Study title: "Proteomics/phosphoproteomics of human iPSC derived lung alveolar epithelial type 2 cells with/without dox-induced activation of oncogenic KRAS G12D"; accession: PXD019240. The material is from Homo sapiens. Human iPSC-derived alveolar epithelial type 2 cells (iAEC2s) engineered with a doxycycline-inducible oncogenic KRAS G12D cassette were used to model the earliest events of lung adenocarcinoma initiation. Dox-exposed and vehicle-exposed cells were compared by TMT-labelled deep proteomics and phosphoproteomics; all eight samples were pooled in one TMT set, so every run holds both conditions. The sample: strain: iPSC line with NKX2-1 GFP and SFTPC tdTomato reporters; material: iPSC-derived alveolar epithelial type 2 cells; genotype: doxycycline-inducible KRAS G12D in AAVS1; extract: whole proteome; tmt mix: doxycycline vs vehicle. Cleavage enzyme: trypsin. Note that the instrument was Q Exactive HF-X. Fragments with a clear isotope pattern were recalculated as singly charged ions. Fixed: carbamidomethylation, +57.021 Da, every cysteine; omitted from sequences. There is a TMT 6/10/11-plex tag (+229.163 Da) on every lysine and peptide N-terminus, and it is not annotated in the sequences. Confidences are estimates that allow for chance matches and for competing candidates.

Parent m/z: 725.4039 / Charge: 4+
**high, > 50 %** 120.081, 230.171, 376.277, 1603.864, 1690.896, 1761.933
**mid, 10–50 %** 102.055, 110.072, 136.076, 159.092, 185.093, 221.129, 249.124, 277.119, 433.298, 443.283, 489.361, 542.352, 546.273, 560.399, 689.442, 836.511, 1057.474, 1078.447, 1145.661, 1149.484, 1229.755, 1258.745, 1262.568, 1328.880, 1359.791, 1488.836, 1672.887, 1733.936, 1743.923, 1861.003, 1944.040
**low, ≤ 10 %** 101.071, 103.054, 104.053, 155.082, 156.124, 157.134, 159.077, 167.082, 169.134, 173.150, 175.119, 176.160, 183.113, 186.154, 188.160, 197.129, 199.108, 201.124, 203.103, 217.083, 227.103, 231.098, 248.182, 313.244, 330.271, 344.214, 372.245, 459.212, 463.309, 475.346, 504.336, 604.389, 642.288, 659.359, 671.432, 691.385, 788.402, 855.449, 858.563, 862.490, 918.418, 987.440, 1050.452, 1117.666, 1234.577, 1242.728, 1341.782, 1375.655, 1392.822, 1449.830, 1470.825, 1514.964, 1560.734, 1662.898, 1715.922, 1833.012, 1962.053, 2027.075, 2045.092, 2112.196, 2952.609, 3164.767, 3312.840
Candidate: NSDIEKITEDSAVTTFEALK (firm)
Modified residues: only the fixed ones | Molecular formula: C119[13C]12H215N26[15N]3O43 | Calculated monoisotopic mass: 2897.5842 Da | Error: +0.8 ppm | Cleavages seen: 18 of 19 | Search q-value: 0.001 | From protein: E3 ubiquitin-protein ligase RNF220 (RNF220, Q5VTB9) | Position in protein: 477-496 | Species: Homo sapiens | Stretches of unproven order: S2-D3
Labelled peaks:
  376.277 y1
  489.361 y2
  560.399 y3
  689.442 y4
  836.511 y5
  344.214 b1
  546.273 b3
  659.359 b4
  788.402 b5
  1145.661 b6
  1258.745 b7
  1359.791 b8
  1488.836 b9
  1603.864 b10
  1690.896 b11
  1761.933 b12
  1861.003 b13
  1962.053 b14
  671.432 y4-H2O
  1341.782 b8-H2O
  1470.825 b9-H2O
  1672.887 b11-H2O
  1743.923 b12-H2O
  1944.040 b14-H2O
  2045.092 b15-H2O
  1117.666 a6
  1662.898 a11
  1733.936 a12
  1833.012 a13
  159.077 internal SA
  183.113 internal VT-H2O
  185.093 internal TT-H2O
  201.124 internal VT
  203.103 internal TT
  221.129 internal TF-CO
  231.098 internal TE
  249.124 internal TF
  277.119 internal FE
  459.212 internal ITED
  102.055 Imm-E
  120.081 Imm-F
  230.171 whole tag